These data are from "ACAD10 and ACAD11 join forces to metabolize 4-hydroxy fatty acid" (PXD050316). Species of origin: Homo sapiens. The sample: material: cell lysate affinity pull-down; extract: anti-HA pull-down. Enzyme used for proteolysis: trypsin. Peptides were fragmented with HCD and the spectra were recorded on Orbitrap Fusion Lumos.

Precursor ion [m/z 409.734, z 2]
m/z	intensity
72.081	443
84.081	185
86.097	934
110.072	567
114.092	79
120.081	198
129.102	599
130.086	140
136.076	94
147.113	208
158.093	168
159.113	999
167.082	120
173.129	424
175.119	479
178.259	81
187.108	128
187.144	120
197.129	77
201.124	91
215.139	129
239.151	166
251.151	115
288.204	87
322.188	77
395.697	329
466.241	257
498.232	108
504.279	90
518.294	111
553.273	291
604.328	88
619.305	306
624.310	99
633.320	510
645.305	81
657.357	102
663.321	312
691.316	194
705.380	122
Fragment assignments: 72.081 = immonium V, 84.081 = immonium K-17, 86.097 = immonium L/I, 129.102 = y1-18, 130.086 = y1-17, 147.113 = y1, 187.108 = y4-17(2+), 187.144 = a2, 197.129 = b2-18, 215.139 = b2, 604.328 = y6, 705.380 = y7
Proposed peptide: LTDVGSVK
Conf.: strong
PTMs: none; Elemental formula: C35H63N9O13; Monoisotopic mass: 817.4545 Da; Intensity explained: 33%; Precursor neutral mass: 817.453 Da